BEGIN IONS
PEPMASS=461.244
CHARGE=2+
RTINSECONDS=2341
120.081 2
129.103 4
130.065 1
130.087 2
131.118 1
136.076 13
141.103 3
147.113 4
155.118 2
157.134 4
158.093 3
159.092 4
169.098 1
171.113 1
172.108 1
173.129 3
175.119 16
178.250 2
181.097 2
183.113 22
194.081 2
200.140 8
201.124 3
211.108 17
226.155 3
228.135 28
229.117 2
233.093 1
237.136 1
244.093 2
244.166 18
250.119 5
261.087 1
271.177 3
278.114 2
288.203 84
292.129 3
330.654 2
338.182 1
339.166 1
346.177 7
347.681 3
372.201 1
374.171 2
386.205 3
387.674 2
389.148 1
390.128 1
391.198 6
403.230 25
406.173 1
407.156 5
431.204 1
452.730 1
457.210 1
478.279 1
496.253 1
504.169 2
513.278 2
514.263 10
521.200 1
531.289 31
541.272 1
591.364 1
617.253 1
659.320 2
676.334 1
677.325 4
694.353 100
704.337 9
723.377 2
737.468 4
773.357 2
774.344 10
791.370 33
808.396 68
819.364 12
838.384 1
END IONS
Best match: LNYQDLR (confidence 0.99)
Chemical formula: C40H64N12O13
Share of listed intensity explained: 76%
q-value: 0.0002
Fragment ions:
136.076,imm. Y
158.093,y1-NH3+
175.119,y1+
200.140,a2+
201.124,int. DL-CO
211.108,b2-NH3+
228.135,b2+
229.117,int. DL
244.093,int. QD
250.119,int. NY-CO
271.177,y2-NH3+
278.114,int. NY
288.203,y2+
292.129,int. YQ
339.166,y5-NH3++
347.681,y5++
374.171,b3-NH3+
386.205,y3-NH3+
391.198,b3+
403.230,y3+
406.173,int. NYQ
407.156,int. YQD
452.730,precursor-NH3++
513.278,y4-H2O+
514.263,y4-NH3+
521.200,int. NYQD
531.289,y4+
617.253,b5-NH3+
677.325,y5-NH3+
694.353,y5+
791.370,y6-NH3+
808.396,y6+

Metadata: Sample species: Moorella thermoacetica ATCC 39073. Recorded for this sample: strain: ATCC 39073. The enzyme used for digestion was trypsin. Instrument = Orbitrap Fusion Lumos; fragmentation = HCD.